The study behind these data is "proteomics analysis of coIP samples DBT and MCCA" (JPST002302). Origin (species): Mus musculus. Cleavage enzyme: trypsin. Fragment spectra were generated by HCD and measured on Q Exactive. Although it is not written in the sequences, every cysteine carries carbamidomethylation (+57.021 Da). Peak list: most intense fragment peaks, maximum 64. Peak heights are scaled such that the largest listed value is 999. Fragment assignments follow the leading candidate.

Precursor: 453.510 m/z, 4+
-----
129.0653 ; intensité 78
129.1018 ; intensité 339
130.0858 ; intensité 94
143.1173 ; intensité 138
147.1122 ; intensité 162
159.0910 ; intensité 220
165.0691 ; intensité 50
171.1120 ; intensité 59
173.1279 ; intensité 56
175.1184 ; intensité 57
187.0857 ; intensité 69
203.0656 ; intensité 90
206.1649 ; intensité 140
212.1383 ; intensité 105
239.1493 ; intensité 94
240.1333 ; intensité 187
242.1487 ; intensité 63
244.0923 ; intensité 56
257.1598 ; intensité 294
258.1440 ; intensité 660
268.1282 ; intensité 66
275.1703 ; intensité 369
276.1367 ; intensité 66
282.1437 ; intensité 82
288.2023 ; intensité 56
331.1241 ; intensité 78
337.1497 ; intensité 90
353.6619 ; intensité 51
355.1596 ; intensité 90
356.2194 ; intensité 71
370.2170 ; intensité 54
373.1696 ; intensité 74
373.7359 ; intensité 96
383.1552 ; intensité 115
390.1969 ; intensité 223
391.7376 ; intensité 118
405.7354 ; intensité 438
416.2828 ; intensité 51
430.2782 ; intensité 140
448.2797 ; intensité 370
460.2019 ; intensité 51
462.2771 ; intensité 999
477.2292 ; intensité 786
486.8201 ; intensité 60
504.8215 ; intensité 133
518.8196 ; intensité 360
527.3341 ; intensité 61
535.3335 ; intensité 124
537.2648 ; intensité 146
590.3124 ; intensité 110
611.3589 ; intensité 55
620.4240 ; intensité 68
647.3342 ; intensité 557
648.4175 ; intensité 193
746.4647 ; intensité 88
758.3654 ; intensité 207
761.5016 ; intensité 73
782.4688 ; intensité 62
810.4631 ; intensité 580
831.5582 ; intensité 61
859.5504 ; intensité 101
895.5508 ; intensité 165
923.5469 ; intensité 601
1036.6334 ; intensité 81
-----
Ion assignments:
147.11 → y1 +K
275.17 → y2 +Q
390.20 → y3 +D
477.23 → y4 +S
590.31 → y5 +L
647.33 → y6 +G
276.14 → b2 +M(+15.99)K
370.22 → b6^2+
810.46 → b7 +A
405.74 → b7^2+
923.55 → b8 +I
462.28 → b8^2+
1036.63 → b9 +L
518.82 → b9^2+
611.36 → b11^2+ +QG
129.10 → y1-18
130.09 → y1-17
257.16 → y2-18
258.14 → y2-17
373.17 → y3-17
460.20 → y4-17
758.37 → y7-17
212.14 → b2-64
746.46 → b7-64
859.55 → b8-64
782.47 → a7
895.55 → a8
143.12 → GL-28 internal
171.11 → GL internal
203.07 → SD internal
242.15 → LQ internal
244.09 → DQ internal
331.12 → SDQ internal
535.33 → PRPIA internal
648.42 → PRPIAI internal
Call: M(+15.99)KPRPIAILQGLSDQK
ID confidence: 99%
Molecular formula: C79H139N23O23S
Calculated mass: 1810.0135 Da
Matched intensity: 74%
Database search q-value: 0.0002
Organism: Mus musculus
Order not fixed by the main ion series: M1-K2, P3-I6